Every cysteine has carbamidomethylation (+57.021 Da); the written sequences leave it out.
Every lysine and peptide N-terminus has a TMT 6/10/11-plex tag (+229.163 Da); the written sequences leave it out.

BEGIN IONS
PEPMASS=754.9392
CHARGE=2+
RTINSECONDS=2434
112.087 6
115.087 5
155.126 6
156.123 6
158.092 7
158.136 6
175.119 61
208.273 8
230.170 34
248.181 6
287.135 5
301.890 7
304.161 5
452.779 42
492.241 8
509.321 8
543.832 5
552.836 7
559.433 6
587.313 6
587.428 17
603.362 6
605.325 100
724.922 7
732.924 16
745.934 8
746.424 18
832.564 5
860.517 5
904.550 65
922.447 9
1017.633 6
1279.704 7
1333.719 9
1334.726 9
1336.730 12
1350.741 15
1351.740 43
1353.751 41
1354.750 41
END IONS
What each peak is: imm. R-NH3 (112.087), y1-NH3+ (158.092), y1+ (175.119), cleaved tag (230.170), y2-NH3+ (287.135), y2+ (304.161), b4++ (452.779), y4+ (492.241), b5++ (509.321), b6-H2O++ (543.832), b6++ (552.836), a1+ (559.433), y5-H2O+ (587.313), b1+ (587.428), b7++ (603.362), y5+ (605.325), p-H2O++ (745.934), p-NH3++ (746.424), b4+ (904.550), y8+ (922.447), b5+ (1017.633)
Match: KTTDISTER (99%)
Chemical formula: C58[13C]8H115N15[15N]2O22 | Calculated mass: 1507.8612 Da | Intensity explained: 63% | Bonds covered: 6 of 8 | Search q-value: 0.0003 | Protein: Titin (Ttn, A2ASS6) | Observed mass: 1507.864 Da

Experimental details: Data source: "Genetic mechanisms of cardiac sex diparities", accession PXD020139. The sample material stems from Mus musculus. Protein digestion was performed with trypsin. Tandem mass spectra were obtained on Q Exactive HF by means of HCD fragmentation.